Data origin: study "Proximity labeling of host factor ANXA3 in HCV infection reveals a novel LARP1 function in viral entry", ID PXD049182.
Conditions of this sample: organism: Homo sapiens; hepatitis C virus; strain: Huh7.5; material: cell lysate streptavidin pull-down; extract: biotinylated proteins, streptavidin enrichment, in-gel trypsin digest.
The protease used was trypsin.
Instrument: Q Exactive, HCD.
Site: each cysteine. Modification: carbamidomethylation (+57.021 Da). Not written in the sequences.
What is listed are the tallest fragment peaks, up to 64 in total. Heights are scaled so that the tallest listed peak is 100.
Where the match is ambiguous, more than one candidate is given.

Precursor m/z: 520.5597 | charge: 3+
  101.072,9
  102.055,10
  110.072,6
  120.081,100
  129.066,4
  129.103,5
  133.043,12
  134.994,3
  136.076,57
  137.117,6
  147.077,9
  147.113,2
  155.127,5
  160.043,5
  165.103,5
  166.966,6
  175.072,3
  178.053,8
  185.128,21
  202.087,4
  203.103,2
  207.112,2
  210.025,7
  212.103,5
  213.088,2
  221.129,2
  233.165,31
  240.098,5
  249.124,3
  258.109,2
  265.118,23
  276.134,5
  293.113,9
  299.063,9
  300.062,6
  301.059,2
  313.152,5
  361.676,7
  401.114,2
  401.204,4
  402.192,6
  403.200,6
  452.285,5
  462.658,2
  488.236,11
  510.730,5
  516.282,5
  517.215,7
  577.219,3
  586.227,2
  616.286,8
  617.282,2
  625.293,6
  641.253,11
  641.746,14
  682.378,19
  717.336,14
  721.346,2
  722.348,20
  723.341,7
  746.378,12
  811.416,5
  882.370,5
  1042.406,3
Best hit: LFQECCPHSTDR(+10.01) [confident, 99%]
Elemental formula: C57[13C]6H96N16[15N]4O22S2 | Calculated mass: 1558.6532 Da | Explained intensity: 49% | Backbone bonds with an ion: 8 of 11 | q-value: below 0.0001 | Measured neutral mass: 1558.657 Da | Stretches of unproven order: L1-Q3, T10-D11
Interpreted peaks: y1 at 185.128, y3 at 401.204, y4 at 488.236, y5 at 625.293, y5^2+ at 313.152, y6 at 722.348, y6^2+ at 361.676, y7 at 882.370, y8 at 1042.406, y9^2+ at 586.227, y9-H2O^2+ at 577.219, y10-H2O^2+ at 641.253, y10-NH3^2+ at 641.746, a2 at 233.165, internal-QE-H2O at 240.098, internal-QE at 258.109, internal-FQ at 276.134, imm(Q) at 101.072, imm(E) at 102.055, imm(H) at 110.072, imm(F) at 120.081, imm(C(cam)) at 133.043